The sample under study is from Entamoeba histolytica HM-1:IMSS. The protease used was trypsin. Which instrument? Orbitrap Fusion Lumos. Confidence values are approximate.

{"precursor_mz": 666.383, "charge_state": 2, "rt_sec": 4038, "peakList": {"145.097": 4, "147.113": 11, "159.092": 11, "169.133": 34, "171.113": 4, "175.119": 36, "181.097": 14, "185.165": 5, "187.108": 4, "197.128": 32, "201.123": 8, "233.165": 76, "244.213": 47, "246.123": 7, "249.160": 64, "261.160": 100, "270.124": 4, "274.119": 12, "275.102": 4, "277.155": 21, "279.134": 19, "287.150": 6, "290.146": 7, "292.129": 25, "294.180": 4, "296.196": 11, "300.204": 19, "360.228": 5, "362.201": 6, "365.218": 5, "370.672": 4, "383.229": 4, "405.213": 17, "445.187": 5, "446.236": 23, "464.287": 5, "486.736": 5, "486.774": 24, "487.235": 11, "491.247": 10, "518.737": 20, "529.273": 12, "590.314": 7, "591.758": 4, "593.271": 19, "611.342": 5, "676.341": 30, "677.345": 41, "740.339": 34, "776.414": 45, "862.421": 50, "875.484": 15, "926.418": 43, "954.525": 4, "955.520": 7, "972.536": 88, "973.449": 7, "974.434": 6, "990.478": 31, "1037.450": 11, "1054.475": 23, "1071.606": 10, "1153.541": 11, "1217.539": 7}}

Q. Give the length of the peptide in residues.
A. The peptide has 12 residues.

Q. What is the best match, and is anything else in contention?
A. LFVPVVSVENTK, 99%

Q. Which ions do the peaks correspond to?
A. 147.113 = y1, 362.201 = y3, 491.247 = y4, 590.314 = y5, 677.345 = y6, 776.414 = y7, 875.484 = y8, 972.536 = y9, 486.774 = y9++, 1071.606 = y10, 261.160 = b2, 360.228 = b3, 954.525 = y9-H2O, 233.165 = a2, 296.196 = internal VPV, 383.229 = internal PVVS, 611.342 = internal PVVSVE
Another precursor seems to contribute: IYQWFM[Oxidation]GVDR [z=2] - 175.119 = y1, 277.155 = b2, 290.146 = y2, 405.213 = b3, 446.236 = y4, 593.271 = y5, 740.339 = y6, 926.418 = y7, 1054.475 = y8, 1217.539 = y9